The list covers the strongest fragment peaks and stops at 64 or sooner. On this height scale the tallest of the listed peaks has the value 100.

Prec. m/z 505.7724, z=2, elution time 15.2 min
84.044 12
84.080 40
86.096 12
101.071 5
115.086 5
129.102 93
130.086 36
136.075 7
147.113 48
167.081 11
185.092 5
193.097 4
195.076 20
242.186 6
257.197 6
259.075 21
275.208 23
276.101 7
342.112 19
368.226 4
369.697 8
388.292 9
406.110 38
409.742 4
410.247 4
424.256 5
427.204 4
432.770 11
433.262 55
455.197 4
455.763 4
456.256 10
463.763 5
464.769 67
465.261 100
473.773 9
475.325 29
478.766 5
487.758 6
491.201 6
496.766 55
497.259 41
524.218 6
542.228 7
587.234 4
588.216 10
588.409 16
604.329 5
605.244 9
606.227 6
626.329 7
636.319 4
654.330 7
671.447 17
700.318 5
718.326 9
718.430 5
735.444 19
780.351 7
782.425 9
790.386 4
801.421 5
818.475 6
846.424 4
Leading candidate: QM(+15.99)M(+15.99)LSLKK
Match confidence: secure, 99%
Modified residues: oxidation on M2 and oxidation on M3
Chemical formula: C42H79N11O13S2
Calculated monoisotopic mass: 1009.5300 Da
Error: +0.2 ppm
Share of listed intensity explained: 55%
From protein: SLH domain-containing protein (KIW84_022914, A0A9D4YFH8)
Organism: Pisum sativum
Ions assigned:
84.044  immonium Q-NH3
84.080  immonium K-NH3
86.096  immonium L/I
101.071  a1
129.102  y1-H2O
130.086  y1-NH3
147.113  y1
257.197  y2-H2O
259.075  b2-NH3
275.208  y2
276.101  b2
368.226  y6++
388.292  y3
406.110  b3-NH3
473.773  precursor-CH4SO++
475.325  y4
496.766  precursor-H2O++
497.259  precursor-NH3++
588.409  y5
605.244  b5-H2O
606.227  b5-NH3
671.447  y6-CH4SO
718.326  b6-H2O
735.444  y6
846.424  b7-H2O

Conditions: Derived from Lathyrus oleraceus. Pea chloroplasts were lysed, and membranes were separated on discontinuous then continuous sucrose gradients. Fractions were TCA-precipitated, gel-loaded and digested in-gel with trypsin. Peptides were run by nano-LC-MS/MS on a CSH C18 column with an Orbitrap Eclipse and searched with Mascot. Experimental condition: material: chloroplast membrane fraction; extract: sucrose gradient membrane fraction, in-gel tryptic digest. The proteins had been digested by trypsin. Note that the instrument was Orbitrap Eclipse.